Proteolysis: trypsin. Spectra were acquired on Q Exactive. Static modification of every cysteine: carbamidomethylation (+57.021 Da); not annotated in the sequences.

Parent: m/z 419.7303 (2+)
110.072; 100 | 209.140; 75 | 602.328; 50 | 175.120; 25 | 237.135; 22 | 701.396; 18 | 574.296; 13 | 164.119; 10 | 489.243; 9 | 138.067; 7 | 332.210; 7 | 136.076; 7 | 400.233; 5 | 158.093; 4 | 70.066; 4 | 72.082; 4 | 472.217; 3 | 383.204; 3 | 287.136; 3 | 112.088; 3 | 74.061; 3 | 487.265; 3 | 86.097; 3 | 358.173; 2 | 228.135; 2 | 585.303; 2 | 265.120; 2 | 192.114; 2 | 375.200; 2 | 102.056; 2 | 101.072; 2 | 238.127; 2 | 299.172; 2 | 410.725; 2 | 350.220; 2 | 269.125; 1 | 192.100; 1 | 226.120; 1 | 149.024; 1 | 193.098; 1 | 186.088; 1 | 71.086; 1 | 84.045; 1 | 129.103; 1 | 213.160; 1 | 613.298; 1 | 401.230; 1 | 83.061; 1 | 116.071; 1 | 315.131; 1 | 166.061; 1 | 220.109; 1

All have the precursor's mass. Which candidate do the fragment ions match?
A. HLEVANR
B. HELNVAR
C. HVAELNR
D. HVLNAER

D, sequence HVLNAER. Number of matched b and y ions: 2 for A, 2 for B, 4 for C and 7 for D.

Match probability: 0.99
Annotation:
Imm-V: 72.082
Imm-E-H2O: 84.045
Imm-L/I: 86.097
Imm-E: 102.056
Imm-H: 110.072
Imm-R-NH3: 112.088
y1-NH3: 158.093
y1: 175.120
internal NA: 186.088
a2: 209.140
internal VL: 213.160
internal LN: 228.135
b2: 237.135
y2-NH3: 287.136
internal LNA: 299.172
internal NAE: 315.131
b3-H2O: 332.210
b3: 350.220
y3-NH3: 358.173
y3: 375.200
precursor-H2O 2+: 410.725
y4-NH3: 472.217
y4: 489.243
y5-NH3: 585.303
y5: 602.328
y6: 701.396